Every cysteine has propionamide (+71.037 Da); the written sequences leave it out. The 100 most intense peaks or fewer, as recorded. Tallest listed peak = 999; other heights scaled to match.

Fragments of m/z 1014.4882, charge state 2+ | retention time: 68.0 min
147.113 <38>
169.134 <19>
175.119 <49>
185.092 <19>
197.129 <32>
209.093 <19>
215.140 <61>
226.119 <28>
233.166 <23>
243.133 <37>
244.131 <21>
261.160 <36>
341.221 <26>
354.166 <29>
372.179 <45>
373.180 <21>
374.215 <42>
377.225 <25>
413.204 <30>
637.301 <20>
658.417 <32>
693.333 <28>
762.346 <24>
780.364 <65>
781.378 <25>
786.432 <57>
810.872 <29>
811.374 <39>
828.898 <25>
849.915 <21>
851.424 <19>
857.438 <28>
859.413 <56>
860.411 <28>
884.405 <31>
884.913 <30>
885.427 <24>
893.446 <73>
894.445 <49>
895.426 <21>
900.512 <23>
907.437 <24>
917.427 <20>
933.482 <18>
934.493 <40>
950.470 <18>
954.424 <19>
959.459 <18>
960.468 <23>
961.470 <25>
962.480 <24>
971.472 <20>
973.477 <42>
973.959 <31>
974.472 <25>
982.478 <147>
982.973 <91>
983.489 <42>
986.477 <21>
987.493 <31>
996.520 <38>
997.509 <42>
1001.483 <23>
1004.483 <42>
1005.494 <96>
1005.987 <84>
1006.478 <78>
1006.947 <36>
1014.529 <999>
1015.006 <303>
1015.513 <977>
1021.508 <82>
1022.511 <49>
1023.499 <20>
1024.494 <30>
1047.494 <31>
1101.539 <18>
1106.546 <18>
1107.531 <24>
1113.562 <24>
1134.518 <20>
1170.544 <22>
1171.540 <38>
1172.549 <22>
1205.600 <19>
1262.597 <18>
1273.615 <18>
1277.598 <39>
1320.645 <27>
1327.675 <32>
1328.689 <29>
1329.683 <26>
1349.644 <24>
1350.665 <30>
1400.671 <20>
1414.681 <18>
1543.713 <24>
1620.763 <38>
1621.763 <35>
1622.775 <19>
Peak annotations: 147.113 y1; 233.166 a2; 261.160 b2; 762.346 y15^2+; 810.872 y16^2+; 811.374 y16^2+ isotope; 859.413 y7; 860.411 y7 isotope; 884.405 y17^2+; 884.913 y17^2+ isotope; 960.468 y8; 961.470 y8 isotope; 962.480 y8 2nd isotope; 1005.494 precursor-18^2+; 1005.987 precursor-18^2+ isotope; 1047.494 y9; 1262.597 y12; 1349.644 y13; 1620.763 y16; 1621.763 y16 isotope; 1622.775 y16 2nd isotope
ID: LFFPSSSGSASTPQEEQTK
Confidence: high, 99%
Alternative assignments: -
Modifications: none
Chemical formula: C88H134N22O33
Calculated mass: 2026.9484 Da
Precursor mass error: +6.6 ppm
Explained intensity: 14%
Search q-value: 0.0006
Protein's organism: Homo sapiens
Measured neutral mass: 2026.962 Da

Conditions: The sample was taken from Homo sapiens. Sample conditions: material: anti-Flag immunoprecipitate from whole-cell lysate; extract: Flag affinity pull-down, SDS-PAGE gel bands. Cleaved with trypsin. For these measurements the instrument was Q Exactive HF and fragmentation was done by HCD.